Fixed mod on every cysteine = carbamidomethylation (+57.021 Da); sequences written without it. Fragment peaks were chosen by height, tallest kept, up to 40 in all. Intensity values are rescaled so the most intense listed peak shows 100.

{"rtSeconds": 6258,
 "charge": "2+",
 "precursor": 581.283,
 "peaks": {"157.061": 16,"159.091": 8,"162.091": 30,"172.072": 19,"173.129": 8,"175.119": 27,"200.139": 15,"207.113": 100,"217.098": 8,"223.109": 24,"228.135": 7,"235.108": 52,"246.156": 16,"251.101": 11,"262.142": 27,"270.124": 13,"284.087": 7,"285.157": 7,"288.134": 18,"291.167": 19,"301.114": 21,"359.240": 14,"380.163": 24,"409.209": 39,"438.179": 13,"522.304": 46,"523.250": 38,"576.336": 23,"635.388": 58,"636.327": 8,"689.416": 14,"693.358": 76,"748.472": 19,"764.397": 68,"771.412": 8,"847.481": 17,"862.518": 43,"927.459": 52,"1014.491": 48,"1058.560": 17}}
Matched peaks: 262.142 [y2+ +DK], 409.209 [y3+ +F], 523.250 [y4+ +N], 693.358 [y6+ +GL], 764.397 [y7+ +A], 927.459 [y8+ +Y], 1014.491 [y9+ +S], 235.108 [b2+ +FS], 217.098 [b2-H2O+], 380.163 [b3-H2O+], 207.113 [a2+], 200.139 [int LN-CO], 223.109 [int SY-CO], 228.135 [int LN], 251.101 [int SY], 285.157 [int GLN]
Candidates:
1. FSYAGLNFDK, very high
Mods: none | Formula: C55H76N12O16 | Theoretical neutral mass: 1160.5502 Da | Matched intensity: 55% | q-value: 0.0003 | From protein: Uncharacterized protein (THAPSDRAFT_25918, B8BQH4) | Position in protein: 57-66
Probably mixed in: NGENLLYLAR (2+), giving 172.072 [b2+], 175.119 [y1+], 246.156 [y2+], 301.114 [b3+], 359.240 [y3+], 522.304 [y4+], 635.388 [y5+], 748.472 [y6+], 862.518 [y7+]

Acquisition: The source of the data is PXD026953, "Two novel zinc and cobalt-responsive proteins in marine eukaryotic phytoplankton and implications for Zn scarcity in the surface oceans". Sample details: organism: Thalassiosira pseudonana; strain: CCMP1335; material: whole cells; treatment: cobalt added (no zinc); time: log phase; medium: EDTA-buffered trace metal seawater medium. Digest: trypsin. The spectra were recorded on Q Exactive.